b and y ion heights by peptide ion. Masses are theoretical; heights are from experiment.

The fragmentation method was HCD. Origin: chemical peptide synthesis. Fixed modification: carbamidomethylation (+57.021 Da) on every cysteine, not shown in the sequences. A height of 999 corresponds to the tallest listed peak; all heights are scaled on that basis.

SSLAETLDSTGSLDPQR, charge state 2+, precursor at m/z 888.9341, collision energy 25
• 175.071 16 "b2"
• 175.119 78 "y1"
• 288.155 234 "b3"
• 303.178 16 "y2"
• 359.193 203 "b4"
• 400.230 999 "y3"
• 488.235 172 "b5"
• 515.257 406 "y4"
• 589.283 156 "b6"
• 628.341 94 "y5"
• 645.320 16 "y12(2+)"
• 702.367 125 "b7"
• 709.842 31 "y13(2+)"
• 715.373 187 "y6"
• 745.360 47 "y14(2+)"
• 772.395 468 "y7"
• 801.902 47 "y15(2+)"
• 817.394 156 "b8"
• 873.442 281 "y8"
• 904.426 78 "b9"
• 960.474 406 "y9"
• 1005.474 31 "b10"
• 1062.495 31 "b11"
• 1075.501 827 "y10"
• 1149.527 31 "b12"
• 1188.585 390 "y11"
• 1262.611 31 "b13"
• 1289.633 546 "y12"
• 1377.638 109 "b14"
• 1418.676 234 "y13"
• 1489.713 109 "y14"

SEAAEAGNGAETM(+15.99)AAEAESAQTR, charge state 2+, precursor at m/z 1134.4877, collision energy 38
• 175.119 400 "y1"
• 217.082 889 "b2"
• 276.167 190 "y2"
• 288.119 999 "b3"
• 359.156 220 "b4"
• 404.225 190 "y3"
• 475.262 280 "y4"
• 488.199 110 "b5"
• 559.236 40 "b6"
• 562.294 779 "y5"
• 616.257 30 "b7"
• 691.337 340 "y6"
• 762.374 719 "y7"
• 891.417 509 "y8"
• 962.454 529 "y9"
• 1033.491 659 "y10"
• 1180.526 40 "y11"
• 1281.574 110 "y12"
• 1410.617 50 "y13"
• 1538.675 40 "y15"

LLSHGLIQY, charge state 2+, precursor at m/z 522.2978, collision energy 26
• 182.081 649 "y1"
• 227.175 80 "b2"
• 310.140 250 "y2"
• 311.190 20 "b6(2+)"
• 367.732 90 "b7(2+)"
• 431.761 310 "b8(2+)"
• 451.266 30 "b4"
• 508.288 100 "b5"
• 621.372 659 "b6"
• 734.456 999 "b7"
• 817.420 130 "y7"
• 862.515 759 "b8"
• 930.504 30 "y8"

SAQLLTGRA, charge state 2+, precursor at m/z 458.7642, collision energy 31
• 159.076 330 "b2"
• 259.158 40 "y5(2+)"
• 287.135 340 "b3"
• 303.178 250 "y3"
• 400.219 80 "b4"
• 404.225 689 "y4"
• 517.309 999 "y5"
• 630.393 839 "y6"
• 758.452 350 "y7"

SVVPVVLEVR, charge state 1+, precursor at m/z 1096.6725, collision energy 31
• 175.119 529 "y1"
• 274.187 999 "y2"
• 286.176 150 "b3"
• 383.229 100 "b4"
• 482.297 130 "b5"
• 581.366 140 "b6"
• 694.450 110 "b7"
• 811.504 180 "y7"
• 823.492 140 "b8"

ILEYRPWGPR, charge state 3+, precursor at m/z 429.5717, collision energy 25
• 227.175 70 "b2"
• 466.248 210 "y7(2+)"
• 530.770 999 "y8(2+)"
• 587.312 739 "y9(2+)"
• 612.325 30 "y5"

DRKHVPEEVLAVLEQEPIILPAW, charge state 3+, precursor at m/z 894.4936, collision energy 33
• 205.097 340 "y1"
• 272.135 20 "b2"
• 276.134 280 "y2"
• 373.187 999 "y3"
• 400.230 30 "b3"
• 486.271 130 "y4"
• 537.289 30 "b4"
• 545.786 40 "b9(2+)"
• 602.328 50 "b10(2+)"
• 636.358 220 "b5"
• 637.846 210 "b11(2+)"
• 687.380 260 "b12(2+)"
• 743.922 140 "b13(2+)"
• 808.444 110 "b14(2+)"
• 872.473 130 "b15(2+)"
• 936.994 340 "b16(2+)"
• 985.521 90 "b17(2+)"
• 991.496 30 "b8"
• 1042.063 220 "b18(2+)"
• 1090.564 50 "b9"
• 1098.605 140 "b19(2+)"
• 1141.625 20 "y20(2+)"
• 1155.147 90 "b20(2+)"
• 1203.648 20 "b10"
• 1274.685 30 "b11"
• 1373.754 30 "b12"

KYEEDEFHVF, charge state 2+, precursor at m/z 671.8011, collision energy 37
• 166.086 155 "y1"
• 265.155 155 "y2"
• 292.166 172 "b2"
• 402.214 465 "y3"
• 421.208 103 "b3"
• 526.222 69 "y8(2+)"
• 539.727 155 "b8(2+)"
• 549.282 69 "y4"
• 550.251 121 "b4"
• 665.278 293 "b5"
• 678.325 34 "y5"
• 793.352 52 "y6"
• 794.320 362 "b6"
• 941.389 999 "b7"
• 1051.437 121 "y8"
• 1078.448 138 "b8"
• 1214.500 86 "y9"